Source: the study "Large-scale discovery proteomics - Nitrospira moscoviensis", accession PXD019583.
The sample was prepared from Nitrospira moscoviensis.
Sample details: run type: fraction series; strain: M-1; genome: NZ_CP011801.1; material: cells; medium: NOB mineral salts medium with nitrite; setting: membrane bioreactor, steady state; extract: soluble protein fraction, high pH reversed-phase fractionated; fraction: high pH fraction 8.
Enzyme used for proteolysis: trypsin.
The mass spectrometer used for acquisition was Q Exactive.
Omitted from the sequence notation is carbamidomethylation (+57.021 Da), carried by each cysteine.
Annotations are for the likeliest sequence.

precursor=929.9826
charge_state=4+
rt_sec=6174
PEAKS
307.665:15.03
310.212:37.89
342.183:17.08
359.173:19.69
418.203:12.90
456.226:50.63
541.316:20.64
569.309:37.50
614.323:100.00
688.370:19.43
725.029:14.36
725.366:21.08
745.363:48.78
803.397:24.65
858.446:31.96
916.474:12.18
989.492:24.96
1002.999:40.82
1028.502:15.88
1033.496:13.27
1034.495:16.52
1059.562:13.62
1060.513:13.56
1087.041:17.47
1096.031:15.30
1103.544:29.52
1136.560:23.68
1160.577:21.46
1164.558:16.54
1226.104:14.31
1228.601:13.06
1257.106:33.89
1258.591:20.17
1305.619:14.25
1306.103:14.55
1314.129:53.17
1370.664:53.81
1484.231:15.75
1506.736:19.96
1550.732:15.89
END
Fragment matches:
ion	m/z
y6++	307.665
b3+	310.212
internal PLM	342.183
internal LMN	359.173
y4+	418.203
internal PLMN	456.226
internal PLMNI	569.309
y6+	614.323
y7+	745.363
y8+	858.446
y9+	989.492
y17++	1002.999
y28+++	1033.496
y18++	1060.513
y19++	1096.031
y30+++	1103.544
y10+	1136.560
y20++	1164.558
y23++	1257.106
y24-NH3++	1305.619
y24++	1314.129
y25++	1370.664
y27++	1484.231
y13+	1506.736
Rank 1: VLPVPLMNIINGGAHADNRLDLQEFMIMPVGADR (very high)
PTMs: none | Formula: C163H266N46O47S3 | Calculated monoisotopic mass: 3715.9001 Da | Cleavages seen: 18 of 33 | Neutral mass: 3715.901 Da